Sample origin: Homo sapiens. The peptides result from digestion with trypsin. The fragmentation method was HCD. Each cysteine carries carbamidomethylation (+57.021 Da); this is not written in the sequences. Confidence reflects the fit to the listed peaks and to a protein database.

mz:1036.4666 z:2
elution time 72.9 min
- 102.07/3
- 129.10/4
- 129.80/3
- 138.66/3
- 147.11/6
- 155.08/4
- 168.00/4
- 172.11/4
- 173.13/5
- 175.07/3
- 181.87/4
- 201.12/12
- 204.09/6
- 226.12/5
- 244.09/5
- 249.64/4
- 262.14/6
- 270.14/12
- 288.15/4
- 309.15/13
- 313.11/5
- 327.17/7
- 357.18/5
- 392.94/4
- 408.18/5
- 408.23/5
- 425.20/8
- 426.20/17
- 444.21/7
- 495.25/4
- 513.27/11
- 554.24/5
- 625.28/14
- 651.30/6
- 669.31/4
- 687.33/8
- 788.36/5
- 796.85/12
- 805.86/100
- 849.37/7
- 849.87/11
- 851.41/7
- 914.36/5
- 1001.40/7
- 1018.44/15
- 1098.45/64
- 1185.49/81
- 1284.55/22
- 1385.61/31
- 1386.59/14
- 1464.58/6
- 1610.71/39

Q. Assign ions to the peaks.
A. 147.11 = y1; 262.14 = y2; 425.20 = y3; 554.24 = y4; 625.28 = y5; 914.36 = y8; 1001.40 = y9; 1098.45 = y10; 1185.49 = y11; 1284.55 = y12; 1385.61 = y13; 1610.71 = y16; 805.86 = y16^2; 849.37 = y17^2; 201.12 = b2; 288.15 = b3; 687.33 = b8; 129.10 = y1-18; 796.85 = y16-18^2; 270.14 = b3-18; 357.18 = b4-18; 444.21 = b5-18; 669.31 = b8-18; 173.13 = a2; 155.08 = internal PG; 175.07 = internal SS; 226.12 = internal PGA; 327.17 = internal PGAT; 513.27 = internal PGATVS; 849.87 = y17^2 iso1

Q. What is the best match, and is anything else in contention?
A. LSSSSPGATVSPSSSDAEYDK (prob. 99%)

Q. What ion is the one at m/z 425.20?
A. The annotation at m/z 425.20 is y3, which stands for the last 3 residues (YDK), charge 1+.

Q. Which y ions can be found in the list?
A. y1, y2, y3, y4, y5, y8, y9, y10, y11, y12, y13, y16 and y17.